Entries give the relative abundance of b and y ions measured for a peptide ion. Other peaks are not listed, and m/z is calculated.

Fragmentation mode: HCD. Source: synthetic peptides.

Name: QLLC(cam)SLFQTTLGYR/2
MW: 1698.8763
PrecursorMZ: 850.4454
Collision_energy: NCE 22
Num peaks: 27
175.119 23 y1+
242.150 43 b2+
338.182 8 y2+
355.234 42 b3+
395.204 66 y3+
508.288 24 y4+
515.265 19 b4+
602.297 9 b5+
609.336 30 y5+
673.332 21 y11++
710.383 50 y6+
715.381 20 b6+
729.874 34 y12++
786.416 5 y13++
838.442 65 y7+
862.449 15 b7+
985.510 100 y8+
990.508 11 b8+
1091.555 6 b9+
1098.594 24 y9+
1185.626 44 y10+
1192.603 6 b10+
1305.687 7 b11+
1345.657 47 y11+
1362.709 3 b12+
1458.741 26 y12+
1525.772 4 b13+

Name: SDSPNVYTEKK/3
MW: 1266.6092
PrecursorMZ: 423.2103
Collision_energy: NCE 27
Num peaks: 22
138.108 2 y2++
147.113 11 y1+
203.066 60 b2+
253.153 3 y4++
275.208 24 y2+
290.098 7 b3+
334.684 9 y5++
384.219 2 y6++
387.151 2 b4+
404.250 7 y3+
441.240 10 y7++
489.766 100 y8++
501.194 10 b5+
505.298 41 y4+
533.282 84 y9++
561.259 2 b10++
590.796 13 y10++
600.262 8 b6+
668.361 60 y5+
767.430 21 y6+
881.473 26 y7+
978.525 7 y8+

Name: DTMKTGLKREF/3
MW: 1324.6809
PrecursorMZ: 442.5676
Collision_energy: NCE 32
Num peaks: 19
166.086 37 y1+
217.082 24 b2+
226.119 5 y3++
290.166 4 y4++
346.708 6 y5++
375.219 13 y6++
425.743 34 y7++
451.230 21 y3+
489.790 79 y8++
516.287 4 b9++
555.310 100 y9++
579.325 39 y4+
580.808 3 b10++
605.834 20 y10++
634.286 5 b6+
692.409 6 y5+
749.430 33 y6+
850.478 67 y7+
978.573 8 y8+

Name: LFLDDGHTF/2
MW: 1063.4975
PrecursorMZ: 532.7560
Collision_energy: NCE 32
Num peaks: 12
166.086 11 y1+
261.160 66 b2+
267.134 5 y2+
374.244 2 b3+
402.680 2 y7++
404.193 12 y3+
461.214 12 y4+
476.214 2 y8++
576.241 23 y5+
691.268 52 y6+
804.352 100 y7+
951.421 32 y8+

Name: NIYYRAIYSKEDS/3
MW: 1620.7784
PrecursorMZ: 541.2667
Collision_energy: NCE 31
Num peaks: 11
106.050 10 y1+
221.077 4 y2+
228.134 16 b2+
478.214 8 y4+
534.770 5 y9++
565.246 9 y5+
616.301 23 y10++
697.833 100 y11++
728.310 17 y6+
754.375 7 y12++
781.399 5 b6+

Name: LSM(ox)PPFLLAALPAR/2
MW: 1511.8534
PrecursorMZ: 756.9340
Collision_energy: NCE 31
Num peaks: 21
175.119 2 y1+
201.123 1 b2+
343.209 9 y3+
348.159 3 b3+
445.212 1 b4+
456.293 3 y4+
527.330 6 y5+
534.832 5 y10++
583.358 100 y11++
598.367 12 y6+
656.876 5 y12++
689.333 1 b6+
711.451 14 y7+
802.417 1 b7+
824.535 8 y8+
915.501 1 b8+
971.604 5 y9+
1057.575 1 b10+
1068.656 21 y10+
1165.709 60 y11+
1312.745 1 y12+

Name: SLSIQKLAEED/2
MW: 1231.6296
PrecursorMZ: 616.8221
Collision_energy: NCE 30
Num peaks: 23
134.045 27 y1+
201.123 100 b2+
263.087 19 y2+
288.155 36 b3+
392.130 6 y3+
401.239 4 b4+
416.706 2 y7++
421.261 1 b8++
463.167 4 y4+
473.248 3 y8++
485.782 3 b9++
516.764 2 y9++
529.298 5 b5+
550.303 1 b10++
576.251 5 y5+
657.393 2 b6+
704.346 31 y6+
832.405 43 y7+
841.514 16 b8+
945.489 19 y8+
970.557 18 b9+
1032.521 68 y9+
1099.599 2 b10+

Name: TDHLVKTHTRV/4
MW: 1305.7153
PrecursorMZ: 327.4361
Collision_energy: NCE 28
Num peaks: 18
256.651 46 y4++
274.187 10 y2+
307.174 27 y5++
347.698 6 b6++
354.141 10 b3+
364.221 81 y9+++
371.222 57 y6++
375.235 100 y3+
397.219 20 b10+++
402.563 82 y10+++
420.756 39 y7++
477.298 46 y8++
512.294 69 y4+
545.828 6 y9++
595.325 23 b10++
613.342 97 y5+
741.437 46 y6+
840.505 6 y7+

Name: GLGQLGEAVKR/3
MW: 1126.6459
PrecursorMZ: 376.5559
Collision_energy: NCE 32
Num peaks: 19
152.111 1 y2++
171.113 33 b2+
175.119 37 y1+
201.645 1 y3++
228.134 3 b3+
237.163 8 y4++
301.685 3 y5++
303.214 18 y2+
330.195 28 y6++
356.193 1 b4+
386.737 25 y7++
402.282 18 y3+
450.767 1 y8++
469.277 1 b5+
473.319 47 y4+
479.277 9 y9++
602.362 17 y5+
659.383 100 y6+
772.468 54 y7+

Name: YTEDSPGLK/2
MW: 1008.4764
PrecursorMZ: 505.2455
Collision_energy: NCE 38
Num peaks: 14
147.113 14 y1+
207.639 1 y4++
251.155 1 y5++
260.197 14 y2+
265.118 11 b2+
317.218 14 y3+
394.161 1 b3+
414.271 100 y4+
423.714 1 y8++
501.303 34 y5+
509.188 1 b4+
616.330 19 y6+
745.373 25 y7+
846.420 23 y8+

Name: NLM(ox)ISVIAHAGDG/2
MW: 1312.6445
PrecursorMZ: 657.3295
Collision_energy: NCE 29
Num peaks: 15
191.066 3 y2+
228.134 40 b2+
319.125 6 y4+
375.170 83 b3+
456.184 36 y5+
488.254 11 b4+
527.221 41 y6+
543.766 12 y11++
575.286 5 b5+
600.308 5 y12++
640.305 45 y7+
739.373 26 y8+
826.405 100 y9+
939.489 66 y10+
1086.525 45 y11+

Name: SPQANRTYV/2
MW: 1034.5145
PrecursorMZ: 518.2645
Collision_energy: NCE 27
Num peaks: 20
118.086 9 y1+
185.092 24 b2+
281.150 12 y2+
313.151 8 b3+
327.670 2 b6++
378.193 13 b7++
382.197 2 y3+
384.188 10 b4+
426.222 13 y7++
459.725 33 b8++
474.749 100 y8++
498.231 2 b5+
538.298 5 y4+
652.341 28 y5+
654.332 6 b6+
723.378 69 y6+
755.379 19 b7+
851.437 56 y7+
918.443 11 b8+
948.490 2 y8+

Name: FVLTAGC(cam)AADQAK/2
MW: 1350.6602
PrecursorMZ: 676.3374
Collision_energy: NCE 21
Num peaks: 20
147.113 8 y1+
218.150 6 y2+
247.144 78 b2+
346.208 7 y3+
360.228 35 b3+
446.203 4 y9++
496.727 7 y10++
532.313 15 b5+
553.269 100 y11++
589.334 5 b6+
602.803 7 y12++
603.310 14 y6+
749.365 5 b7+
763.340 15 y7+
820.362 94 y8+
891.399 64 y9+
992.447 75 y10+
1105.531 50 y11+
1134.525 3 b11+
1205.562 4 b12+